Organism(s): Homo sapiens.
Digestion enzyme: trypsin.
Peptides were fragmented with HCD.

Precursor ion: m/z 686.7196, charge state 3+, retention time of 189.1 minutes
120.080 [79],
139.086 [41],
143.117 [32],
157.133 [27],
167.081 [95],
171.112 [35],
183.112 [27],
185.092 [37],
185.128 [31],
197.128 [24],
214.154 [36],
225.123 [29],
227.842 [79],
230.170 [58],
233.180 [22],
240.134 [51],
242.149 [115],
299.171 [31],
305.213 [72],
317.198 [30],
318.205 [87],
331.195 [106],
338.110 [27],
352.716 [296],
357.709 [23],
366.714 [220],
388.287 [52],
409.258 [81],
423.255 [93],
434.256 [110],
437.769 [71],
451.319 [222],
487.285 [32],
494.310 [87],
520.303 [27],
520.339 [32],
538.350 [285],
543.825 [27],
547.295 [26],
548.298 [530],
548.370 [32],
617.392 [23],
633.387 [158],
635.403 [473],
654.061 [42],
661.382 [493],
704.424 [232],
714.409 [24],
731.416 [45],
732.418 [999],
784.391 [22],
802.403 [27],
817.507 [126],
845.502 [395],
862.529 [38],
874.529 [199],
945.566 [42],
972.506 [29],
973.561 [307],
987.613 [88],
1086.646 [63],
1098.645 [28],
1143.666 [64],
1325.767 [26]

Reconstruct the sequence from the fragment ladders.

The precursor ion (m/z 686.7196, charge 3+) has a neutral mass of 2057.137 Da.

y series (read from the C-terminus; start 19.018, water plus a proton):
y1 451.319: +432.301 = K(+304.21)
y2 538.350: +87.031 = S
y3 635.403: +97.053 = P
y4 802.403: +167.000 = S(+79.97)
y6 972.506: +170.103 = possibly A + V, or G + L/I
Remaining mass between the last y ion and MH+: 1085.64 = an unassigned stretch

With a proton (1.007) as the starting point, the b ladder from the N-terminus reads:
b1 434.256: +433.249 = E with the terminal +304.21
b2 548.298: +114.042 = N
b3 661.382: +113.084 = L/I
b4 732.418: +71.036 = A
b5 845.502: +113.084 = L/I
b6 973.561: +128.059 = Q
b7 1086.646: +113.085 = L/I
b8 1143.666: +57.020 = G

b 1143.666 plus y 802.403 differs from the neutral mass plus two protons by 113.08 = L/I

Match = [+304.2071]-ENIALQLGLS[+79.9663]PSK[+304.2071], mass (calc.) = 2057.142 Da. The steps do not tell L from I, so the letters chosen there are not shown by the ladders.

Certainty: 99%
Fragment assignments: 451.319 = y1, 538.350 = y2, 635.403 = y3, 318.205 = y3^2+, 802.403 = y4, 972.506 = y6, 434.256 = b1, 548.298 = b2, 661.382 = b3, 732.418 = b4, 845.502 = b5, 973.561 = b6, 1086.646 = b7, 1143.666 = b8, 520.339 = y2-H2O, 617.392 = y3-H2O, 704.424 = y4-H3PO4, 784.391 = y4-H2O, 352.716 = y4-H3PO4^2+, 817.507 = y5-H3PO4, 409.258 = y5-H3PO4^2+, 874.529 = y6-H3PO4, 437.769 = y6-H3PO4^2+, 987.613 = y7-H3PO4, 494.310 = y7-H3PO4^2+, 714.409 = b4-H2O, 1325.767 = b10-H3PO4, 520.303 = a2, 633.387 = a3, 945.566 = a6, 654.061 = precursor-H3PO4^3+, 143.117 = internal LG-CO, 157.133 = internal IA-CO, 167.081 = internal PS-H2O, 171.112 = internal LG, 185.092 = internal PS, 185.128 = internal IA, 214.154 = internal LQ-CO, 242.149 = internal LQ, 299.171 = internal NIA, 338.110 = internal GLS[+79.9663], 305.213 = intact tag